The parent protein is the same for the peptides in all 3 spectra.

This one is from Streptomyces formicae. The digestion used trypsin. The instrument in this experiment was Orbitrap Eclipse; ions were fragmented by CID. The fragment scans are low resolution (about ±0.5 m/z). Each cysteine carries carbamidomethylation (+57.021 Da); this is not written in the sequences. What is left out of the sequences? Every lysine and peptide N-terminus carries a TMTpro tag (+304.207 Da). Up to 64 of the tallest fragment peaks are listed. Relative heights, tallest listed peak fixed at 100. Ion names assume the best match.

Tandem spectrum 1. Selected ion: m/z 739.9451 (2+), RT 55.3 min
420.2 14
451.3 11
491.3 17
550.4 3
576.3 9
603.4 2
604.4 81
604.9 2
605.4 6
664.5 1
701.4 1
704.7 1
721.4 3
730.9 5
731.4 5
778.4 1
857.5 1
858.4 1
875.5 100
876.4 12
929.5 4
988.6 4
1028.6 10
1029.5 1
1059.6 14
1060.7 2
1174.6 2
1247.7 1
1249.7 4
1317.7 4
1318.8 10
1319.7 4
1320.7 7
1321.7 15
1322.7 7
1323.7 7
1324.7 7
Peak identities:
  451.3 y1 +K
  550.4 y2 +V
  664.5 y3 +N
  721.4 y4 +G
  875.5 y6 +PG
  988.6 y7 +I
  1059.6 y8 +A
  420.2 b1 +D
  491.3 b2 +A
  604.4 b3 +I
  701.4 b4 +P
  929.5 b7 +GGN
  1028.6 b8 +V
  576.3 a3
  730.9 precursor-H2O(2+)
  876.4 y6 iso1
  1029.5 b8 iso1
  1060.7 y8 iso1
Hits:
1. DAIPGGNVK (prob. 99%)

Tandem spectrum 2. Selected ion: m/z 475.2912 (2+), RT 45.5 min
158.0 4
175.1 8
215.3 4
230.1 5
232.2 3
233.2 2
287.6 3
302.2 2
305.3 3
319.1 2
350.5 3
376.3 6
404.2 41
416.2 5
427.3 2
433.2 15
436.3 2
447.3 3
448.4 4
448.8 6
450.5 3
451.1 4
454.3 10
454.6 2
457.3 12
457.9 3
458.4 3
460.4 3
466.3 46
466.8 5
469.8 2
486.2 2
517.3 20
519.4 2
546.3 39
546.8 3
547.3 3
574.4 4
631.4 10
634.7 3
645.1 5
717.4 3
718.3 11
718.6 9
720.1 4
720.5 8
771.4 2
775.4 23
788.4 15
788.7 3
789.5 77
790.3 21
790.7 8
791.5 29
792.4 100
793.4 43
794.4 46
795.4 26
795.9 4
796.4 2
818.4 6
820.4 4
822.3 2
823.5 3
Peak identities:
  175.1 y1 +R
  232.2 y2 +G
  319.1 y3 +S
  433.2 y5 +GG
  546.3 y6 +L
  404.2 b1 +V
  517.3 b2 +L
  574.4 b3 +G
  631.4 b4 +G
  718.3 b5 +S
  775.4 b6 +G
  302.2 y3-NH3
  416.2 y5-NH3
  466.3 precursor-H2O(2+)
Hits:
1. VLGGSGR (prob. 99%)

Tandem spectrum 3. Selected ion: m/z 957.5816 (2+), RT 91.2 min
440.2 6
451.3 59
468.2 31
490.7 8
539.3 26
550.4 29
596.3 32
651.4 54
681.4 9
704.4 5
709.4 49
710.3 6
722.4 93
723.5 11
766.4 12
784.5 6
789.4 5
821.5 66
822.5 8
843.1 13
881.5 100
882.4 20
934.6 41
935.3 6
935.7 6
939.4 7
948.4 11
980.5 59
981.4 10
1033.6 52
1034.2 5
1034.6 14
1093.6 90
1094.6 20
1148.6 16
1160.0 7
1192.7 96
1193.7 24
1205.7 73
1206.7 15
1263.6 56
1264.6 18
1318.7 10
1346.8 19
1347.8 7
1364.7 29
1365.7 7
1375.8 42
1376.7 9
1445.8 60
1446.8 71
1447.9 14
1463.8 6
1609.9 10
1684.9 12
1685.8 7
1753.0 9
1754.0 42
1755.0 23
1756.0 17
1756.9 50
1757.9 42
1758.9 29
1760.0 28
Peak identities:
  451.3 y1 +K
  550.4 y2 +V
  651.4 y3 +T
  722.4 y4 +A
  821.5 y5 +V
  934.6 y6 +I
  1033.6 y7 +V
  1148.6 y8 +D
  1205.7 y9 +G
  1318.7 y10 +I
  1375.8 y11 +G
  1446.8 y12 +A
  468.2 b1 +Y
  539.3 b2 +A
  596.3 b3 +G
  709.4 b4 +I
  766.4 b5 +G
  881.5 b6 +D
  980.5 b7 +V
  1093.6 b8 +I
  1192.7 b9 +V
  1263.6 b10 +A
  1364.7 b11 +T
  1463.8 b12 +V
  704.4 y4-H2O
  1346.8 b11-H2O
  1445.8 b12-H2O
  440.2 a1
  681.4 a4
  948.4 precursor-H2O(2+)
  710.3 b4 iso1
  723.5 y4 iso1
  822.5 y5 iso1
  882.4 b6 iso1
  981.4 b7 iso1
  1094.6 b8 iso1
  1193.7 b9 iso1
  1206.7 y9 iso1
  1264.6 b10 iso1
  1365.7 b11 iso1
  1376.7 y11 iso1
  1447.9 y12 iso1
Hits:
1. YAGIGDVIVATVK (prob. 99%)

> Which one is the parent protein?
Large ribosomal subunit protein uL14 (rplN, A0ABY3WDW2).

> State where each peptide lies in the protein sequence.
VLGGSGR (24-30), YAGIGDVIVATVK (32-44), DAIPGGNVK (45-53).

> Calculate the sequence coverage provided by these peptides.
Residues covered: 29; residues in the protein: 122; coverage: 24%.